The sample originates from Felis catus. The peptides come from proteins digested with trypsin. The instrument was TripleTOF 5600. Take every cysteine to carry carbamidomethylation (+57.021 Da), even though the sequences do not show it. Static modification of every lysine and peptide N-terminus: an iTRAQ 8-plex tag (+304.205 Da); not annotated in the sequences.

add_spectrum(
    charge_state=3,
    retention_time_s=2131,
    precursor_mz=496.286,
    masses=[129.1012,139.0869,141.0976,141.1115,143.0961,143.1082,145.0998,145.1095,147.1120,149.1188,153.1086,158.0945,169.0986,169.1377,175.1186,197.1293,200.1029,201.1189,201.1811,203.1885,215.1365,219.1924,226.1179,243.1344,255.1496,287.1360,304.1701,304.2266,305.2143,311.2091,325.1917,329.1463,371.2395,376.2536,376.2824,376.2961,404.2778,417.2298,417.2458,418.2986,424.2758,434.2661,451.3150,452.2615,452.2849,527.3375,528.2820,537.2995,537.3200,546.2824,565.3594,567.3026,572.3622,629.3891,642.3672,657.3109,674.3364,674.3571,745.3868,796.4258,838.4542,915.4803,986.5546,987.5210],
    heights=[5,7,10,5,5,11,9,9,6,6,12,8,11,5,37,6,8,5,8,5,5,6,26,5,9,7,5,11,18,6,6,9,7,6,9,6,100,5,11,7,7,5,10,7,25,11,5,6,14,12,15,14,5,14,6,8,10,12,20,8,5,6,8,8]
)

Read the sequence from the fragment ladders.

Precursor (3+) at m/z 496.286: neutral mass 1485.836 Da.

y fragments, read from the C-terminus, starting with one water and one proton (19.018):
y1 175.1186: +156.1008 = R
y3 417.2458: +242.1272 = a gap that could be E + L/I
y4 546.2824: +129.0366 = E
y5 674.3571: +128.0747 = Q
y6 745.3868: +71.0297 = A
y8 915.4803: +170.0935 = a gap that could be A + V, or G + L/I
Intact peptide (MH+) less the final y ion: 571.36 = a stretch that the mass alone does not identify

b ions: N-terminus first, starting mass one proton (1.007):
b1 404.2778: +403.2705 = V with the terminal +304.21
b3 572.3622: +168.0844 = a gap that could be A + P
b4 629.3891: +57.0269 = G

The complement of y 745.3868 lies 113.07 from b 629.3891: L/I

Result: V<168.0844>GLAQE<242.1272>R, incomplete where a mass is shown. Any L could be I.

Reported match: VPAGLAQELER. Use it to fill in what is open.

168.0844 = PA (calculated 168.090)
242.1272 = LE (calculated 242.127)
The peptide's calculated mass is 1485.846 Da.

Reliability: 0.99
Explained peaks: 158.09 = y1-NH3, 175.12 = y1, 226.12 = PAG internal, 287.14 = y2-NH3, 329.15 = AQE internal, 376.28 = a1, 404.28 = b1, 417.25 = y3, 528.28 = y4-H2O, 546.28 = y4, 572.36 = b3, 629.39 = b4, 657.31 = y5-NH3, 674.36 = y5, 745.39 = y6, 915.48 = y8